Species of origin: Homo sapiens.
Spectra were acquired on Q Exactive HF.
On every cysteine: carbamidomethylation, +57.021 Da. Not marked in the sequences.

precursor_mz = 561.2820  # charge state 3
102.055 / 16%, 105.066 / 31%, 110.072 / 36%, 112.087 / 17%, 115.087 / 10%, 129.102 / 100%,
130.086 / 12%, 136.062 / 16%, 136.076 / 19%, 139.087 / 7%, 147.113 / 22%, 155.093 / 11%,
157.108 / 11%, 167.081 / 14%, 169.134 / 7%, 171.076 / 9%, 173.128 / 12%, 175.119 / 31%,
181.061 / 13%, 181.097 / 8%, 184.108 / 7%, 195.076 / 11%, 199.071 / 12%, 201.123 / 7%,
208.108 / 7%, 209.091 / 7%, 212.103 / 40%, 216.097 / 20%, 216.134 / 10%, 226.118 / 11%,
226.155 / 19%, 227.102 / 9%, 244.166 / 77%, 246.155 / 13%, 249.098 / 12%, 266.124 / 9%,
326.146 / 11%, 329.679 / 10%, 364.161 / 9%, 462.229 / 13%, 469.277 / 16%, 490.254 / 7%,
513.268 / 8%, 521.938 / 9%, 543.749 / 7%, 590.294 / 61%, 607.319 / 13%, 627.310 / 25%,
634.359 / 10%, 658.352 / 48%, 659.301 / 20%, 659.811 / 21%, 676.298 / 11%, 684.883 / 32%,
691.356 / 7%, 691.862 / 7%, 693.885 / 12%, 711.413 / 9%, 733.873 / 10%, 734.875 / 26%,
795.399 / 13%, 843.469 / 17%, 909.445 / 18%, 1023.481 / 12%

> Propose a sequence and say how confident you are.
SQTELRKT(+79.97)PVSEAR (98%)

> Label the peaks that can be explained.
* 175.119 = y1
* 246.155 = y2
* 462.229 = y4
* 658.352 = y6
* 329.679 = y6++
* 733.873 = y12++
* 216.097 = b2
* 843.469 = b7
* 157.108 = y1-H2O
* 634.359 = y11-H3PO4++
* 684.883 = y12-H3PO4++
* 199.071 = b2-NH3
* 102.055 = E immonium
* 112.087 = R-NH3 immonium

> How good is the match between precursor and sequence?
The calculated value is m/z 561.2805, and the resulting error is +2.7 ppm.